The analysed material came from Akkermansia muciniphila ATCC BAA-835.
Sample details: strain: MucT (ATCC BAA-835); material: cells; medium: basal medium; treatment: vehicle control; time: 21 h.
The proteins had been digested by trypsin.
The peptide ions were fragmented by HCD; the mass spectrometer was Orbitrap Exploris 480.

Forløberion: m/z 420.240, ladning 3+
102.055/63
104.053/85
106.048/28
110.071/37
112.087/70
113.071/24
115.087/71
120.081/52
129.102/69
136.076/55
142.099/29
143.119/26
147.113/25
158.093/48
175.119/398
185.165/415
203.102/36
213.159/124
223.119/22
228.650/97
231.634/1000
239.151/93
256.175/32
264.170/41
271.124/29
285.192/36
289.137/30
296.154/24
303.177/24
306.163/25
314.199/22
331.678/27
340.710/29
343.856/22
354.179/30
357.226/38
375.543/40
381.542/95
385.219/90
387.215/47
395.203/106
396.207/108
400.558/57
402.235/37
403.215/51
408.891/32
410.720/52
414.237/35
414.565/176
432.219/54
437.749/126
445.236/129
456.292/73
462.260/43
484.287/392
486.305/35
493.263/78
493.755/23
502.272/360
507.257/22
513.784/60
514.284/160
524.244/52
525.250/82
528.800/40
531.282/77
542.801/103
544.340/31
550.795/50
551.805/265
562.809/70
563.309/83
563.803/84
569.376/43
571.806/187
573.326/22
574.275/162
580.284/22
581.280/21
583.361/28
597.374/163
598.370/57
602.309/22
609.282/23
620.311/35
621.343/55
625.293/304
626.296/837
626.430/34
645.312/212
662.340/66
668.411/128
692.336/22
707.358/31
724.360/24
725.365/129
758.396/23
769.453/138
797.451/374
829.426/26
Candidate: VREVIAEMRR
Confidence in the match: 0.99
PTMs: none | Formula: C52H95N19O15S | Calculated monoisotopic mass: 1257.6976 Da | Intensity explained: 57% | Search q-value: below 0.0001 | Precursor neutral mass: 1257.698 Da
Explained peaks:
imm(E) 102.055
imm(M) 104.053
imm(R-NH3) 112.087
b2-NH3++ 120.081
y1-NH3 158.093
y1 175.119
int. VI-CO 185.165
int. VI 213.159
y3-NH3++ 223.119
y3++ 231.634
b2-NH3 239.151
b2 256.175
y4++ 296.154
a3 357.226
b3 385.219
y9+++ 387.215
prec-H2O+++ 414.237
prec-NH3+++ 414.565
y7++ 437.749
y3-NH3 445.236
a4 456.292
y3 462.260
b4 484.287
y8-H2O++ 493.263
y8-NH3++ 493.755
y8++ 502.272
b9++ 542.801
a5 569.376
y9-NH3++ 571.806
y4-NH3 574.275
b5 597.374
y5-NH3 645.312
y5 662.340
b6 668.411
y6-NH3 758.396
a7 769.453
b7 797.451